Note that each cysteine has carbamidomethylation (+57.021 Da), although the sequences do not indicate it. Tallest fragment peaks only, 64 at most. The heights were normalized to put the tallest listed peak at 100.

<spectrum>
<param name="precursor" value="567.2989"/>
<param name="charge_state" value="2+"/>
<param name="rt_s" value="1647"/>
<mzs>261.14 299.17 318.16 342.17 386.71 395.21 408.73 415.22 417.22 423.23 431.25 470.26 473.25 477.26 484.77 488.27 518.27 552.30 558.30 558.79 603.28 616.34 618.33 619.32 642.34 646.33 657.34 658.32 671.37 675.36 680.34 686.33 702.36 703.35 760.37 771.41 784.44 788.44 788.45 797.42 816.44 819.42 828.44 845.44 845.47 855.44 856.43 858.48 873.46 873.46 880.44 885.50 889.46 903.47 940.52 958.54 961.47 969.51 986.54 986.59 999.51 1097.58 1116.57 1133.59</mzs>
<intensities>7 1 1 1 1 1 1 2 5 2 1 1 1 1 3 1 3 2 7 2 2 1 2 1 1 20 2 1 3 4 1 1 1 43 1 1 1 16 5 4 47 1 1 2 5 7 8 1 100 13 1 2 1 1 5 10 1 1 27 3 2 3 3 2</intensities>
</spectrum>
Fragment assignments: 261.14 -> y2, 318.16 -> y3, 417.22 -> b3, 431.25 -> y4, 470.26 -> y5-H2O, 484.77 -> b9-H2O^2, 488.27 -> y5, 518.27 -> b4, 558.30 -> p-H2O^2, 558.79 -> p-NH3^2, 616.34 -> y6, 618.33 -> a5, 646.33 -> b5, 675.36 -> a6, 686.33 -> b6-NH3, 703.35 -> b6, 788.44 -> a7, 816.44 -> b7, 845.47 -> a8, 855.44 -> b8-H2O, 856.43 -> b8-NH3, 873.46 -> b8, 880.44 -> y8, 958.54 -> a9, 969.51 -> b9-NH3, 986.54 -> b9, 1133.59 -> p
Proposed peptides:
1. RPYTQGLGLE - almost certain
Modified residues: none | Calculated mass: 1132.5877 Da | Precursor error: -3.9 ppm | Bond coverage: 8 of 9 | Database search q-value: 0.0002 | Source protein: Dihydrolipoyl dehydrogenase (CCNA_00346, A0A0H3C3C8)

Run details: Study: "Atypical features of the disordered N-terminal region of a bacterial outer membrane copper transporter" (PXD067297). The sample was sourced from Caulobacter vibrioides NA1000. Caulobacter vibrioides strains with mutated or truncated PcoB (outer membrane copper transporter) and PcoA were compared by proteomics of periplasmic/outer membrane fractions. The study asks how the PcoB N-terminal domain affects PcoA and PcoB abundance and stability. Recorded for this sample: strain: NA1000; medium: PYE. Enzyme used for proteolysis: trypsin. Source instrument: timsTOF Pro.